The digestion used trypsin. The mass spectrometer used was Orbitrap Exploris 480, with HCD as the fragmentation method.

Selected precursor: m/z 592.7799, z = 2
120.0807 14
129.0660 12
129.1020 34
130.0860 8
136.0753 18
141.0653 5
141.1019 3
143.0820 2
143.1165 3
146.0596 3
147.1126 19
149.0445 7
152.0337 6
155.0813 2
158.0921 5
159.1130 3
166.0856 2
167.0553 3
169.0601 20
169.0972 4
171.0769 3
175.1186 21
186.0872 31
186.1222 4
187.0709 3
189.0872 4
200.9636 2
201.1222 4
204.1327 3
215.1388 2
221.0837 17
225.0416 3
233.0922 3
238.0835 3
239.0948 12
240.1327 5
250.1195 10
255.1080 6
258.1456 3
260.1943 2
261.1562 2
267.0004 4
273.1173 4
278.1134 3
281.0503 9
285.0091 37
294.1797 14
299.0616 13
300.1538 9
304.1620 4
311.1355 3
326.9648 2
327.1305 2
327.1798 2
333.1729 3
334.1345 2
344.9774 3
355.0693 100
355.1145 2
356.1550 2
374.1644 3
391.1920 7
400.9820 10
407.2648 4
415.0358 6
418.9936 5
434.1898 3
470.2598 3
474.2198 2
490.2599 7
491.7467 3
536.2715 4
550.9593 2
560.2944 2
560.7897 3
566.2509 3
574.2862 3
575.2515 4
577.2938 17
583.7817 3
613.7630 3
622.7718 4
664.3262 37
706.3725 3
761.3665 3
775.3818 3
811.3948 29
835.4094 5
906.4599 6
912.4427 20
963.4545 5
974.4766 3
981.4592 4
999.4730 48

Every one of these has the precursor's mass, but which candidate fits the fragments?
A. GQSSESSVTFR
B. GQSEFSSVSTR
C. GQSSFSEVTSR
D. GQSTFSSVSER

Option D. Count the b and y ions that match: 5 for A, 5 for B, 5 for C and 12 for D.

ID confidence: 0.99
Assigned peaks: 999.4730 = y9+, 664.3262 = y6+, 186.0872 = b2+, 811.3948 = y7+, 175.1186 = y1+, 169.0601 = b2-NH3+, 912.4427 = y8+, 577.2938 = y5+, 120.0807 = F immonium, 391.1920 = y3+, 490.2599 = y4+, 255.1080 = b3-H2O+, 158.0921 = a2+, 981.4592 = y9-H2O+, 304.1620 = y2+, 273.1173 = b3+, 374.1644 = b4+, 356.1550 = b4-H2O+